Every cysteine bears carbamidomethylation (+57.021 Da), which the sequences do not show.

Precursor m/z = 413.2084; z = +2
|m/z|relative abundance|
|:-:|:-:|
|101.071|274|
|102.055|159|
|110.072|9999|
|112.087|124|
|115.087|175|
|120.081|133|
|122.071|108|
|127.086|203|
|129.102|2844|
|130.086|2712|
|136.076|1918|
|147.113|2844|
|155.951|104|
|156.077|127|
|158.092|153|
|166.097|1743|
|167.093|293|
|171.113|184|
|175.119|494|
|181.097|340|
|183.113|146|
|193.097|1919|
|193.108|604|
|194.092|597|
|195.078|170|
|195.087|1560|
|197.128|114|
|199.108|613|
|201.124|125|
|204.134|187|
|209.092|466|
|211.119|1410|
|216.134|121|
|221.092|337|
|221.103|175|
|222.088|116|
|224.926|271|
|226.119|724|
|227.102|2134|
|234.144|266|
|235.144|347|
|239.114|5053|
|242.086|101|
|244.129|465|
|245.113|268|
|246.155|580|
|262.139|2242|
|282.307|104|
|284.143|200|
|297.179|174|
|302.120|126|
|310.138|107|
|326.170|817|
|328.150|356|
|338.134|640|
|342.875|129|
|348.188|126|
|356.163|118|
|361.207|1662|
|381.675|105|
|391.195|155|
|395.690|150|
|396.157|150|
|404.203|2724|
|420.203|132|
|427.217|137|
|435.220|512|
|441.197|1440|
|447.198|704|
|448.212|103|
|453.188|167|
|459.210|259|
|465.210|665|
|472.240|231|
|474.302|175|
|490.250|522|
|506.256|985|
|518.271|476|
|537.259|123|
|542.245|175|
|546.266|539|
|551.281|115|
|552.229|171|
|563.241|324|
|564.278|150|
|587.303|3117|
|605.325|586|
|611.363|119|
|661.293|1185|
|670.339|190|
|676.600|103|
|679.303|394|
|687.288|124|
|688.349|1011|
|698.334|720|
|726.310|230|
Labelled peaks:
mz,ion
102.055,imm E
110.072,imm H
129.102,y_1-H2O
130.086,y_1-NH3
147.113,y_1
171.113,internal TP-CO
181.097,internal TP-H2O
199.108,internal TP
209.092,internal PE-H2O
211.119,a_2
221.103,b_2-H2O
227.102,internal PE
239.114,b_2
244.129,y_2-H2O
245.113,y_2-NH3
262.139,y_2
310.138,internal TPE-H2O
326.170,internal PEV
328.150,internal TPE
361.207,y_3
404.203,prec-H2O++
427.217,internal TPEV
441.197,internal PEVD
447.198,b_4-H2O
465.210,b_4
472.240,y_4-H2O
490.250,y_4
546.266,b_5-H2O
564.278,b_5
587.303,y_5
661.293,b_6-H2O
670.339,y_6-H2O
679.303,b_6
688.349,y_6
Candidates:
1. HTPEVDK | near certain, 99%
PTMs: none
Chemical formula: C35H56N10O13
Mass error: -0.7 ppm
Observed mass: 824.402 Da

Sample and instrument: Recorded for this sample: organism: Arabidopsis thaliana; strain: Col-0; material: purified chloroplasts from rosette leaves; time: about 9 weeks after sowing; medium: potting mix, short day (10 h light); extract: PreOmics iST lysis, S-trap tryptic digest. The enzyme used for digestion was trypsin. Note that the data were acquired on Q Exactive HF with HCD fragmentation.